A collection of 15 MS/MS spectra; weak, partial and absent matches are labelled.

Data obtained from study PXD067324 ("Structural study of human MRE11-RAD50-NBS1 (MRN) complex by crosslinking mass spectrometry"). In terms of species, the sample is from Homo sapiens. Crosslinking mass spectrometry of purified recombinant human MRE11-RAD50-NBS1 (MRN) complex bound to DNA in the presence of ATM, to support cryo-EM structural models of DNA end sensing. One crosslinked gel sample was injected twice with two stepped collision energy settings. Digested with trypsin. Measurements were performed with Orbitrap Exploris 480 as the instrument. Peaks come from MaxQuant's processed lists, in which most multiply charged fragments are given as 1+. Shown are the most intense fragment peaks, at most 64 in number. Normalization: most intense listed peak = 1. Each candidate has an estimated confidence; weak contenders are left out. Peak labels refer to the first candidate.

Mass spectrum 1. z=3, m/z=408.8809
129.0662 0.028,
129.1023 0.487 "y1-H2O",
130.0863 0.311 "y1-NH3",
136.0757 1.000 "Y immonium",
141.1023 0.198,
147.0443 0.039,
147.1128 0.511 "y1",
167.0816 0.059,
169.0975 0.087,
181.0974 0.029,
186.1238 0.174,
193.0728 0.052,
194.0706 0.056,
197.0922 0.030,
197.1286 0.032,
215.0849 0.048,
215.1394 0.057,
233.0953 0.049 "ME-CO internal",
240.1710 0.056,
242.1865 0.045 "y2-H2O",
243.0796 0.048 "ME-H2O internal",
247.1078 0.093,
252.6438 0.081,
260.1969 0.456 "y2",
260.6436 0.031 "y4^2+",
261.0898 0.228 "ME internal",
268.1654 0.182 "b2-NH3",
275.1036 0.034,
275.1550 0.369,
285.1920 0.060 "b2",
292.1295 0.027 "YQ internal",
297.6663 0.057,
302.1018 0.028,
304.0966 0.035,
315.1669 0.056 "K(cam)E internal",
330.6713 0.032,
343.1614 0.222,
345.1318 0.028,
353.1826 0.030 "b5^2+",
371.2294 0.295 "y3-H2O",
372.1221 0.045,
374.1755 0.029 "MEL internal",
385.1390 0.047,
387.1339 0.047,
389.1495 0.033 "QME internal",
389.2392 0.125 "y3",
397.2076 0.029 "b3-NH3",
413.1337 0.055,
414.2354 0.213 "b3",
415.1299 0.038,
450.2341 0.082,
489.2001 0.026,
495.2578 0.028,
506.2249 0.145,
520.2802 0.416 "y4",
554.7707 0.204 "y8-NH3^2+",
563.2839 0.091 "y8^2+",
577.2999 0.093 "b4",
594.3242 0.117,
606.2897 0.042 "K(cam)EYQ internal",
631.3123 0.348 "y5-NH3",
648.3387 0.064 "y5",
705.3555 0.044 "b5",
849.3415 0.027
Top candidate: VK(cam)EYQMELK 70%

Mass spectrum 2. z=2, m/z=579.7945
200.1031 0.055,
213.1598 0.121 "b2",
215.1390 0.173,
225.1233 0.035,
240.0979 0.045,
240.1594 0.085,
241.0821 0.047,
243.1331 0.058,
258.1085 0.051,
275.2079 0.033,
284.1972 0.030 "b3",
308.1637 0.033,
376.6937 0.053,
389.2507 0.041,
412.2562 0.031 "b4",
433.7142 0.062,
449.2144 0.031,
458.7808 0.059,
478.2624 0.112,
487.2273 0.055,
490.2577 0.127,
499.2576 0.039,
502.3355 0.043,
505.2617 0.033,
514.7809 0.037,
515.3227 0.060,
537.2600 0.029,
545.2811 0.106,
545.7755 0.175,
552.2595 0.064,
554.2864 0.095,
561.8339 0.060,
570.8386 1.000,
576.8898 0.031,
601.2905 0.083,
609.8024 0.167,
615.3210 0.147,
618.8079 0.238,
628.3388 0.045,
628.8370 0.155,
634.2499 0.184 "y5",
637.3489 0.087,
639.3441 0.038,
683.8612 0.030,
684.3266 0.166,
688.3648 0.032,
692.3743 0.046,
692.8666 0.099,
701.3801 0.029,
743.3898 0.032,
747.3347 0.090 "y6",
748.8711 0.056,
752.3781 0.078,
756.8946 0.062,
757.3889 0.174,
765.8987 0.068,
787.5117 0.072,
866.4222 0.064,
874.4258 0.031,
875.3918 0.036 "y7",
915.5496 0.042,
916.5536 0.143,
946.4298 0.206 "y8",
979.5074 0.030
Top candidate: VIAQLSEC(cam)E(-h2o)K 15%; VIAQLSE(-h2o)C(cam)EK 15%; VIAQLS(-h2o)EC(cam)EK 10%

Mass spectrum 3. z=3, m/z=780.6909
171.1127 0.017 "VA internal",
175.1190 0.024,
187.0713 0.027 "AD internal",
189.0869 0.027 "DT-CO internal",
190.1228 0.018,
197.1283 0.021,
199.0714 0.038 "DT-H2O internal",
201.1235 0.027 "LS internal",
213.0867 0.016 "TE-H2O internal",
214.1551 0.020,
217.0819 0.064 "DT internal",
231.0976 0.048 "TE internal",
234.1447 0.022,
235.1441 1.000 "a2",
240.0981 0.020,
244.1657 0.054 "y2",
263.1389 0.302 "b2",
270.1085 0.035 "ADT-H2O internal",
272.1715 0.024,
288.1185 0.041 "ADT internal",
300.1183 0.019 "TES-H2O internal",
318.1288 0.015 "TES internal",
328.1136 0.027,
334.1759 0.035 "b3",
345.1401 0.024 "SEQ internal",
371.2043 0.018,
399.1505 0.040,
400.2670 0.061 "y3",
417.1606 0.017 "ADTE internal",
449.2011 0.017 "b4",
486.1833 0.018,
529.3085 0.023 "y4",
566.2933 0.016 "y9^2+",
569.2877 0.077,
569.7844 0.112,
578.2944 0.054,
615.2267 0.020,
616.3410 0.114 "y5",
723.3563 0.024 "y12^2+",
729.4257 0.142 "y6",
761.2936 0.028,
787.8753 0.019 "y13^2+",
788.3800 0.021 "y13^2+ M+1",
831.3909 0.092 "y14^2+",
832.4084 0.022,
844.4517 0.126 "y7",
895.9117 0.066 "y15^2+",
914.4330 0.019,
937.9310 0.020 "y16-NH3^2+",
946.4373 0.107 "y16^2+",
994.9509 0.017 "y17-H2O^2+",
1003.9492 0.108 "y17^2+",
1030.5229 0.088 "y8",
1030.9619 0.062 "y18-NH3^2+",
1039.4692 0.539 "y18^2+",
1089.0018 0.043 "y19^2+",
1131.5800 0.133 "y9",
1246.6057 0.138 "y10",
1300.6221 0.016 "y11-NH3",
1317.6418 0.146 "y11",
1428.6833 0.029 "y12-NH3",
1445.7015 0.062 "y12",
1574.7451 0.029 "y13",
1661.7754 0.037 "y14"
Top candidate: YVADTESEQADTWDLSERPK 99%
PTMs: none
Molecular formula: C100H150N26O39
Intensity explained: 88%
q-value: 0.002
Organism: Homo sapiens

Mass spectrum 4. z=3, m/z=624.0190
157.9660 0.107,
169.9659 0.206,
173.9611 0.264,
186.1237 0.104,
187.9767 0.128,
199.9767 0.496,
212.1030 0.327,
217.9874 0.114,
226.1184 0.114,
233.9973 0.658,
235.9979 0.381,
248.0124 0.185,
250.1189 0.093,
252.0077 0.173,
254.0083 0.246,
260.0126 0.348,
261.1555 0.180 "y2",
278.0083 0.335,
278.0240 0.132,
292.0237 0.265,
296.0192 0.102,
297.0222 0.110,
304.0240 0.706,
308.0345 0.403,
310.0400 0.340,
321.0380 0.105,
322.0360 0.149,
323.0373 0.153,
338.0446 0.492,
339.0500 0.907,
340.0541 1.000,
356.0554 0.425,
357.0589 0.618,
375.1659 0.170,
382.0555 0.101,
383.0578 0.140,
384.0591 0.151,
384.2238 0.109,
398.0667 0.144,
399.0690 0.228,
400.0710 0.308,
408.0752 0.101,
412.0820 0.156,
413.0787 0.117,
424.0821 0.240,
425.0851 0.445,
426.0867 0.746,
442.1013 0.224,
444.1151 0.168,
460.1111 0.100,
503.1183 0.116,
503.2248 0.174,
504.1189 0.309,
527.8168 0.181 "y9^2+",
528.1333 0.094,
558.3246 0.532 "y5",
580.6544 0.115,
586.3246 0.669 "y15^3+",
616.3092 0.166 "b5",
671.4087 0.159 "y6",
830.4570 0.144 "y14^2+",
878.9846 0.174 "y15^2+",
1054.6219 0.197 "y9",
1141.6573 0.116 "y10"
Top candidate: IPNYQLSPTK(cam)LPSINK 40%

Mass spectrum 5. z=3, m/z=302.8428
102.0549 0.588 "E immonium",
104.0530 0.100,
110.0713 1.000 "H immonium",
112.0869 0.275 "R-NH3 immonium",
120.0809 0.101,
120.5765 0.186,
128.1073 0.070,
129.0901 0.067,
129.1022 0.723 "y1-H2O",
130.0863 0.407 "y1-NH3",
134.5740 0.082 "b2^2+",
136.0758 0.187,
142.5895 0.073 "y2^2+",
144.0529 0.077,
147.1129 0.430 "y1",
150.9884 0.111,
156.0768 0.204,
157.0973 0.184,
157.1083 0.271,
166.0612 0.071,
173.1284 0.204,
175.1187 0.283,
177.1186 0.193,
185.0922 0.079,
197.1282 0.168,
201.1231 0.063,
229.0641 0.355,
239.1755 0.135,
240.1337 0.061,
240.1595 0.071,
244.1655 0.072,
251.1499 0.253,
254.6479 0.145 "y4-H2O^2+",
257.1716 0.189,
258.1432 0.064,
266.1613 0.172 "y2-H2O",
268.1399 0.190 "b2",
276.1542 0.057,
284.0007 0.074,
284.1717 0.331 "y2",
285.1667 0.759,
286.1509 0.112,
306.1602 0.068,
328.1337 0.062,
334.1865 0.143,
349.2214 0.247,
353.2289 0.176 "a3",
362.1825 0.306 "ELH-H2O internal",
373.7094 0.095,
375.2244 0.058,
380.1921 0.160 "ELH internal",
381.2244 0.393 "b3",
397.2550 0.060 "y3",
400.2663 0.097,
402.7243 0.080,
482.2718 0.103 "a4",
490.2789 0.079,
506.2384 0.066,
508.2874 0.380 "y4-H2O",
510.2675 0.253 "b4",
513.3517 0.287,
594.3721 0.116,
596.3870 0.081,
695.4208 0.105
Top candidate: RQ(-nh3)LELHK 55%

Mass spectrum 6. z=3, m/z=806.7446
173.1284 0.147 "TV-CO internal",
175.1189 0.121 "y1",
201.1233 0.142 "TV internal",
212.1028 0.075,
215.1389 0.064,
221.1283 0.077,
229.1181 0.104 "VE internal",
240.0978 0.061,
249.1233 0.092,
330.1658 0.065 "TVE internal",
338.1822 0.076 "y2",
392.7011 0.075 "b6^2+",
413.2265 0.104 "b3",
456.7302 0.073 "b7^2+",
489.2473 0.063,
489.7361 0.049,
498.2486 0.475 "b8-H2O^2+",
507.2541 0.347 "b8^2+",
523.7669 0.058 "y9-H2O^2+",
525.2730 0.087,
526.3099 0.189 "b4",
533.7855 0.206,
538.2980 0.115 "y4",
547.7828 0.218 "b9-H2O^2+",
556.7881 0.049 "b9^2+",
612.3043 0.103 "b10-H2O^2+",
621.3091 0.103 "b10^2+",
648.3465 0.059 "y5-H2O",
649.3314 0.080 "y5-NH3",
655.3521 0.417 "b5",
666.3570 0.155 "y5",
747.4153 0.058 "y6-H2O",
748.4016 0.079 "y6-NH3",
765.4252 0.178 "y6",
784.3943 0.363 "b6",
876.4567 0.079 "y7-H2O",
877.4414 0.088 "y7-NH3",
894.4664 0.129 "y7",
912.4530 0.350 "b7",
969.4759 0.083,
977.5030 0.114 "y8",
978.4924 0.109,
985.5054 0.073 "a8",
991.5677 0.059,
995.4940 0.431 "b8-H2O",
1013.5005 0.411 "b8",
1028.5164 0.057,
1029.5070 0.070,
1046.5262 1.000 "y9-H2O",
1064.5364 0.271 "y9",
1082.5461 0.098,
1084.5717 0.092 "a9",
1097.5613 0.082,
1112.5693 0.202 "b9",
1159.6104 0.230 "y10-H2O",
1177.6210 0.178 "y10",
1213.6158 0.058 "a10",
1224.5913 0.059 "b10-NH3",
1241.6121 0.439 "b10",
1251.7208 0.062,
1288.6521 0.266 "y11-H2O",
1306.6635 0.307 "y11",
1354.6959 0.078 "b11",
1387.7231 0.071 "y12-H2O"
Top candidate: RQQLEEQTVELST(-h2o)EVQSLYR 60%; RQQLEEQTVELS(-h2o)TEVQSLYR 30%
Organism: Homo sapiens

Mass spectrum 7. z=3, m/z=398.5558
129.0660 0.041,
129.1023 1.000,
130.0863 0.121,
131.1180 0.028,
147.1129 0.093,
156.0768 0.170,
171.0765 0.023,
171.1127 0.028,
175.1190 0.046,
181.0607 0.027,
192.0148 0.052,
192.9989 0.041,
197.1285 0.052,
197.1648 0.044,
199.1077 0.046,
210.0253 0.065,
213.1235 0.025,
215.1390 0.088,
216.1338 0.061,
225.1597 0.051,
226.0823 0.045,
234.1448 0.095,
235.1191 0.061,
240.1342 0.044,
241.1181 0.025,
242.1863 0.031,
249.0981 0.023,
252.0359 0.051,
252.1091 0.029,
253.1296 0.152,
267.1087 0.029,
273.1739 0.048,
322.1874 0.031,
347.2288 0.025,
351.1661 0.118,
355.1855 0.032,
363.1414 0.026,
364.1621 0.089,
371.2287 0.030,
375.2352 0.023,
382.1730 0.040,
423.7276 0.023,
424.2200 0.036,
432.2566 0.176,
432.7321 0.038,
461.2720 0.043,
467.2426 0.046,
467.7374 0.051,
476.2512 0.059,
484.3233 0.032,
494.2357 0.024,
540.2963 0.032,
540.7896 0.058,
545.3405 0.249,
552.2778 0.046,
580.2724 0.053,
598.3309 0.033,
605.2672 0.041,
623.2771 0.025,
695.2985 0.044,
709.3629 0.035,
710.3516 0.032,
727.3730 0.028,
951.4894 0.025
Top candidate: unidentified

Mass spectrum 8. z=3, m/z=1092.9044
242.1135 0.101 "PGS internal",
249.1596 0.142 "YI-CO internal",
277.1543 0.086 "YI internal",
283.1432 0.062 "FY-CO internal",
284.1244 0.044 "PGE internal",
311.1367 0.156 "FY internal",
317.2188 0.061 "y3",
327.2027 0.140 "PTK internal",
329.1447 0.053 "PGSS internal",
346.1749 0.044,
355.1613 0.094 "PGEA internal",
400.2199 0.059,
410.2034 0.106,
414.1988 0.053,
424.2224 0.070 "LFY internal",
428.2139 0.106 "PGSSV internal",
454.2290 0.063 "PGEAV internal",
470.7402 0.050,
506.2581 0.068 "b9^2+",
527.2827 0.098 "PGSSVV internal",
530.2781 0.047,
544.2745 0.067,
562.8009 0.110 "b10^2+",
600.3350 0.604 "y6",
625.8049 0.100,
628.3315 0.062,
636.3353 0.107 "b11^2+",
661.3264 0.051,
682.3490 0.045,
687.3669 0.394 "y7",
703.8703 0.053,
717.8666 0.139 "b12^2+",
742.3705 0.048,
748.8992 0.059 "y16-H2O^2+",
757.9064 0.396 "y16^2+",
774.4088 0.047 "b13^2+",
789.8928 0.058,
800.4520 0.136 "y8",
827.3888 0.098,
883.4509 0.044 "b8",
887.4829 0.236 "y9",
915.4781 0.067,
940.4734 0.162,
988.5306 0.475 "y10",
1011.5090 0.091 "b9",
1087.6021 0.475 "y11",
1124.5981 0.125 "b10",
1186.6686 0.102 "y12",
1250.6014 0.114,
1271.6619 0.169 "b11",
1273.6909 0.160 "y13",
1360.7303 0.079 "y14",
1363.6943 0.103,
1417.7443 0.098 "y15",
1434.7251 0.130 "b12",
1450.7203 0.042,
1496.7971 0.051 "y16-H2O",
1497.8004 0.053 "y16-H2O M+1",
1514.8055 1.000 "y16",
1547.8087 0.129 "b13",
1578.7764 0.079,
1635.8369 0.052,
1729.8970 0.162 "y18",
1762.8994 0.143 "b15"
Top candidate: IAPTKN(deam)EQQLFYISQPGSSVVTSLSPGEAVK 60%; IAPTKNEQ(deam)QLFYISQPGSSVVTSLSPGEAVK 30%
Organism: Homo sapiens

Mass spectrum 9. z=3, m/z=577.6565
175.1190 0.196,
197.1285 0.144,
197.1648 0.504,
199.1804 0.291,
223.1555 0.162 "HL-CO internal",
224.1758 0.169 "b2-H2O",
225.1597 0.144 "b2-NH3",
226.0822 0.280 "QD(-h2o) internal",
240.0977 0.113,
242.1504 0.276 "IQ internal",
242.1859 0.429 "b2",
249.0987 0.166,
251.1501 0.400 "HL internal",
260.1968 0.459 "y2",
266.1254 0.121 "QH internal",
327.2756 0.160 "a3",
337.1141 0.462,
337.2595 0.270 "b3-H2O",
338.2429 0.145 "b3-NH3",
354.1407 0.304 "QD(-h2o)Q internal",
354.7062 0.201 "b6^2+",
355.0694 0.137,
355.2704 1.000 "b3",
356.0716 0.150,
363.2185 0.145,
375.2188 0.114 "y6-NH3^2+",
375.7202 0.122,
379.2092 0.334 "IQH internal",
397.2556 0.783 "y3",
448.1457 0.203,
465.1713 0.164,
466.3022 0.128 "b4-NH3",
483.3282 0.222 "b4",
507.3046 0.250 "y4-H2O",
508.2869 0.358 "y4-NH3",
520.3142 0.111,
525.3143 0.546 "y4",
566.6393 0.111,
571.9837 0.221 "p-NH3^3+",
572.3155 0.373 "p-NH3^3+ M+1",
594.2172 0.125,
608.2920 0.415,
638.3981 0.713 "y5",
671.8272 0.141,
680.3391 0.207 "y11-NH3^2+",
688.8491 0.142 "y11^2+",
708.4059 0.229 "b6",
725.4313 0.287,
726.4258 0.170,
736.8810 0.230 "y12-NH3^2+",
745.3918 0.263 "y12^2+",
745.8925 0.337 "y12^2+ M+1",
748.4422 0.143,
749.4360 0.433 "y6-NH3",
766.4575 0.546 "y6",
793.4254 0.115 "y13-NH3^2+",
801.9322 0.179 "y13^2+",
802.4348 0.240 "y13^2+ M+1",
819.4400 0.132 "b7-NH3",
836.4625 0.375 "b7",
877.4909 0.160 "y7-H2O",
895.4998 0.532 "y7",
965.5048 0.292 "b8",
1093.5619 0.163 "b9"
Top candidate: KLIQD(-h2o)QQEQIQHLK 85%
PTMs: dehydration on D5
Molecular formula: C76H127N23O23
Intensity explained: 75%
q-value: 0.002
Organism: Homo sapiens

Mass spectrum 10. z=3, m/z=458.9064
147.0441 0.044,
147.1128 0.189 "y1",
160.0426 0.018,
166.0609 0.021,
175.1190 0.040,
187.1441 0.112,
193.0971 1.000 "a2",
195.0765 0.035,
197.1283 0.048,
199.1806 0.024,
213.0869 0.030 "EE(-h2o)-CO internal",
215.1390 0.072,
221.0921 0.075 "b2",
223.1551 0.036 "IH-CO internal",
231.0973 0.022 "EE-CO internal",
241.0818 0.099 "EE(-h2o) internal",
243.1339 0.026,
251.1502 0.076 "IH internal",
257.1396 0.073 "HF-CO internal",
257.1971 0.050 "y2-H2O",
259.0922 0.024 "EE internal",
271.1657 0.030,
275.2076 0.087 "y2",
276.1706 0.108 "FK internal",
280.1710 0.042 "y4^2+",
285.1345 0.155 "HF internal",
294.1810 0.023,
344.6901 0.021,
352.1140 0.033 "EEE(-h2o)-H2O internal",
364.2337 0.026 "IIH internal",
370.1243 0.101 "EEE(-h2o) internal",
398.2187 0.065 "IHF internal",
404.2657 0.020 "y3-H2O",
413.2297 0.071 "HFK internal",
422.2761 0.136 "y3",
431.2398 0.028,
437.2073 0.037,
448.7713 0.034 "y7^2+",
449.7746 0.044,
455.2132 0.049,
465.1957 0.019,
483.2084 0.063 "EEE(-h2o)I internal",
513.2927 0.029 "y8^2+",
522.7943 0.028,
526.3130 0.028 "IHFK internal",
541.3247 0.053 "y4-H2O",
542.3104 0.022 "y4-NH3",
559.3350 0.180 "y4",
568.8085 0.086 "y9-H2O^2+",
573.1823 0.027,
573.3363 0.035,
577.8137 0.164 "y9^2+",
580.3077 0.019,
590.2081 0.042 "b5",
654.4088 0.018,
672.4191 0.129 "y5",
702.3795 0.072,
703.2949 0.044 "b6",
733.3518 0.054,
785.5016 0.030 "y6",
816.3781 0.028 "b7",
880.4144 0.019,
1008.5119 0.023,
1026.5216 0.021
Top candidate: GYEEE(-h2o)IIHFKK 80%; GYEE(-h2o)EIIHFKK 10%
Organism: Homo sapiens

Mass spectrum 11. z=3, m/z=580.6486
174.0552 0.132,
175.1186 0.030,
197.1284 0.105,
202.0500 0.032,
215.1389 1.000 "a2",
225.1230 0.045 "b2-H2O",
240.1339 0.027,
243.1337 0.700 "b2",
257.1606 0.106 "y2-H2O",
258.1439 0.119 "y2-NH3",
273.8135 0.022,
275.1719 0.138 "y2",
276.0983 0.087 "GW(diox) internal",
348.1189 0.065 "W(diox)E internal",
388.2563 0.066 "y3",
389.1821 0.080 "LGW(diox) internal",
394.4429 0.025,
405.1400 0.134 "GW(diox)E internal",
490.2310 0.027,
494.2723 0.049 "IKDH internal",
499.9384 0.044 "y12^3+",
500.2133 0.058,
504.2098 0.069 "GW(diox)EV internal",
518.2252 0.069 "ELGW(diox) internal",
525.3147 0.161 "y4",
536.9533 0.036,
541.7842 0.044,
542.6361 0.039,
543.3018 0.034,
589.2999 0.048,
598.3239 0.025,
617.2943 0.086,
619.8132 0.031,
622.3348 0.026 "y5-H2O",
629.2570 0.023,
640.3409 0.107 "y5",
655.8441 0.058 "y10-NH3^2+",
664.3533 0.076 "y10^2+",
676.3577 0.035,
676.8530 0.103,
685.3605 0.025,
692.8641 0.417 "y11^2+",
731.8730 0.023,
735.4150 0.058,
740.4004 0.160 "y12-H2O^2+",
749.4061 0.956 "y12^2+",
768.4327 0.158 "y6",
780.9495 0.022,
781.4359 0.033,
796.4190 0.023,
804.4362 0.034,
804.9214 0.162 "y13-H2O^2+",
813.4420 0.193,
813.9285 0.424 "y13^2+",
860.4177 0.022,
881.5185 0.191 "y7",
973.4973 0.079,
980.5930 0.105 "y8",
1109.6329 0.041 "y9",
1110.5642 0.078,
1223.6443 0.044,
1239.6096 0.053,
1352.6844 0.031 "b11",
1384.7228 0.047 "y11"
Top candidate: IELGW(diox)EVIKDHLQK 90%
PTMs: dioxidation on W5
Molecular formula: C79H126N20O24
Intensity explained: 78%
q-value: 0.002
Organism: Homo sapiens

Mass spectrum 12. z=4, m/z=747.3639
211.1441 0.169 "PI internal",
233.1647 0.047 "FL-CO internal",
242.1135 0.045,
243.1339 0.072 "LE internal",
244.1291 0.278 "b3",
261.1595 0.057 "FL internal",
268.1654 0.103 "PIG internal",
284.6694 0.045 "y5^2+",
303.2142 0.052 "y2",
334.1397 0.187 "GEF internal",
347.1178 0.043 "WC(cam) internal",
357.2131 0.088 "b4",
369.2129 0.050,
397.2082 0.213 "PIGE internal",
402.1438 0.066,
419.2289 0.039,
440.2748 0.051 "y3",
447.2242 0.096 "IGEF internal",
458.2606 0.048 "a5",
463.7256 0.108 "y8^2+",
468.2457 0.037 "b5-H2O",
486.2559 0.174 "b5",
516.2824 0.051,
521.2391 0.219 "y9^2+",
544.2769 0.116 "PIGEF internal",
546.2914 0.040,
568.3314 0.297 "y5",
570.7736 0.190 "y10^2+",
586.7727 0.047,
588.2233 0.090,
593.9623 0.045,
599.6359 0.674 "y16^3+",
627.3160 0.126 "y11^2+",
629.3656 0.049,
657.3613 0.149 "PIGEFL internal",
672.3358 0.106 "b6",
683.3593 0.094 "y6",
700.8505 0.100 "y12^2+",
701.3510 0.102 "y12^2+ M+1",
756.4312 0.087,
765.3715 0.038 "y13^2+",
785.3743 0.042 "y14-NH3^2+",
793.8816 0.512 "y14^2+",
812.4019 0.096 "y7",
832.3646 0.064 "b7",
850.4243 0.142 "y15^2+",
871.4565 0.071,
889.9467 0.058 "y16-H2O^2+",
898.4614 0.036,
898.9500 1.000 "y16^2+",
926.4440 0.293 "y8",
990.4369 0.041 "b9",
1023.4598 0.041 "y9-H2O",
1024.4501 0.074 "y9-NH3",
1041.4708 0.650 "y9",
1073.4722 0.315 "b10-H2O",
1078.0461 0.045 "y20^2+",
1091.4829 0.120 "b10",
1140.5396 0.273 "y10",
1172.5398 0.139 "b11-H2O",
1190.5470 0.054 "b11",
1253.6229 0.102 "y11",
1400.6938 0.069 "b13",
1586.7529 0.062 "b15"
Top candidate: SGVLEWC(cam)TGTVPIGEFLVN(deam)NEDGAHKR 98%
PTMs: carbamidomethylation on C7 and deamidation on N19
Molecular formula: C130H200N36O43S
Intensity explained: 92%
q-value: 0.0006
Organism: Homo sapiens

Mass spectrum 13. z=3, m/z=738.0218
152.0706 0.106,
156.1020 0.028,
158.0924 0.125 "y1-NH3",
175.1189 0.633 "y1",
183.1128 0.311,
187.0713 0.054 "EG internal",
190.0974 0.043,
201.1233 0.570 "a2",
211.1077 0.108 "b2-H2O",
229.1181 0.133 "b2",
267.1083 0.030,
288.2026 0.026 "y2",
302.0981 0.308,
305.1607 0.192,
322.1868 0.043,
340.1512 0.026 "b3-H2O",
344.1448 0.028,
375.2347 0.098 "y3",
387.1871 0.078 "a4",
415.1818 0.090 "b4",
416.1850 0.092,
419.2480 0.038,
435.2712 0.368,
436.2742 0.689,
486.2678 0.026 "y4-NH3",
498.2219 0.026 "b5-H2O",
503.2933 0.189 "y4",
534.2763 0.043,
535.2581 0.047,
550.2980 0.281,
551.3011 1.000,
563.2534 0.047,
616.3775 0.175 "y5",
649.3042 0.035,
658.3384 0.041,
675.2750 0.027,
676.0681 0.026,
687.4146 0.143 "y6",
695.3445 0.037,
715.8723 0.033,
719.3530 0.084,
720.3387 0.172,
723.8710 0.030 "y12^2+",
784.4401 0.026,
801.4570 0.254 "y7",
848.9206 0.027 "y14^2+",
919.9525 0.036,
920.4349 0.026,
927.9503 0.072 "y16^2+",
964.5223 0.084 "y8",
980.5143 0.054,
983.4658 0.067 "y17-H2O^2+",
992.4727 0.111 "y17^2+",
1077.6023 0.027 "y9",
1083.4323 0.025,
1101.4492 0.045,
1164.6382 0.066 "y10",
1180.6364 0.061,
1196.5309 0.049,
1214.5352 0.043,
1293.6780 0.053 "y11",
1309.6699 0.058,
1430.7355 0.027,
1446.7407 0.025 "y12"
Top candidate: EVEGTSYH(ox)ESLYNALQSLR 55%

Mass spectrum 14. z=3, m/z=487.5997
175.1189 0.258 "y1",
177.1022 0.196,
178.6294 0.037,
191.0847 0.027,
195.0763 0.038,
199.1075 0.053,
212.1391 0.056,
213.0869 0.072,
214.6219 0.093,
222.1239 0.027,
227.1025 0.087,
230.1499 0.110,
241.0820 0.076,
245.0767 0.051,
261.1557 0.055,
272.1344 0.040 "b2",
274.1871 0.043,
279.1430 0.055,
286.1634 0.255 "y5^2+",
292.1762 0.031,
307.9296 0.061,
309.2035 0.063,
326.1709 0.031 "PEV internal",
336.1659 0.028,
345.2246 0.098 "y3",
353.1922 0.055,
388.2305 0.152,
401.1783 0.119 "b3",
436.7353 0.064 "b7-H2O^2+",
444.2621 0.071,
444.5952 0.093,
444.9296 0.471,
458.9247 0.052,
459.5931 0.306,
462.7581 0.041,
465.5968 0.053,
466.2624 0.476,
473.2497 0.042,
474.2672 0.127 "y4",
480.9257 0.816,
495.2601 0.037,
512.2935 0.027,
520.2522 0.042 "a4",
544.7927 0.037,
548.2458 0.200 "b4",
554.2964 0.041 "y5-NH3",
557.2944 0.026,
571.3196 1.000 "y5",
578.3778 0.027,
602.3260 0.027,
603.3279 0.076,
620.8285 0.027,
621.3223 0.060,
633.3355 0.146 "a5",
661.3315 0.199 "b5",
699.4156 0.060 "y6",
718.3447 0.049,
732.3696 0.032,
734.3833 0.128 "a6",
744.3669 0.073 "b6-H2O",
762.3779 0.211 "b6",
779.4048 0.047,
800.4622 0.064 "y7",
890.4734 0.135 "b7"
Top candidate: RDEFLTKPEVAR 99%
PTMs: none
Molecular formula: C64H105N19O20
Intensity explained: 43%
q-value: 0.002
Organism: Homo sapiens

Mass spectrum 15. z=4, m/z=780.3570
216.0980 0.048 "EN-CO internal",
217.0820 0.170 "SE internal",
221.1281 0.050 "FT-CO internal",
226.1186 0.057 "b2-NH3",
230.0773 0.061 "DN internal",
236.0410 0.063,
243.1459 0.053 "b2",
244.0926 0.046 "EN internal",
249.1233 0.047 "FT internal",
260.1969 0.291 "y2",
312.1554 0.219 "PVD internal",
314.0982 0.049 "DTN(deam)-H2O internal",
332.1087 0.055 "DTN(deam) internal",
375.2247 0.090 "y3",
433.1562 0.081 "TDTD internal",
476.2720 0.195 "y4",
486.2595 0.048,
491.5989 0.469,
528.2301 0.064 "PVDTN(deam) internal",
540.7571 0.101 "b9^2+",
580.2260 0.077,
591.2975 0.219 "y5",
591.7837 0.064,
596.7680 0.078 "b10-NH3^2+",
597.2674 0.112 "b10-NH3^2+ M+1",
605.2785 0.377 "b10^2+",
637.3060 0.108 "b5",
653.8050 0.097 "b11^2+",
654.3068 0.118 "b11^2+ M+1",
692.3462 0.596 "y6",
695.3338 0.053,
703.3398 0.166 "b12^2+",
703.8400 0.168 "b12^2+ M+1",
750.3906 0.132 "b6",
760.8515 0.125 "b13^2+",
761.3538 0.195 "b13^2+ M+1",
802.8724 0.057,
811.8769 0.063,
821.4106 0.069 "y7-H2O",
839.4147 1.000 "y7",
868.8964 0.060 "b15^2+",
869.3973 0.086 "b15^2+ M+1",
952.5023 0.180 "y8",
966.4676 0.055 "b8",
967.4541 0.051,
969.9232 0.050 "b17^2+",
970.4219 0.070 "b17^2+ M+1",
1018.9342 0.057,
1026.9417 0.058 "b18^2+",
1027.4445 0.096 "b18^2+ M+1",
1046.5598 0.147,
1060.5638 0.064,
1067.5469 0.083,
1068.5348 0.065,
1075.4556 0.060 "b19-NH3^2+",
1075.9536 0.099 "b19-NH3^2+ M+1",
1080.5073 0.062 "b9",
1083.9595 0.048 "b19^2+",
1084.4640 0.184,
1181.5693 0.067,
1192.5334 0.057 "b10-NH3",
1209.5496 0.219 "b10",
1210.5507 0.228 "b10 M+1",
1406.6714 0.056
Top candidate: NKEQHLSENEPVDTN(deam)SDNNLFTDTDLK 65%; NKEQHLSENEPVDTNSDN(deam)NLFTDTDLK 25%
Organism: Homo sapiens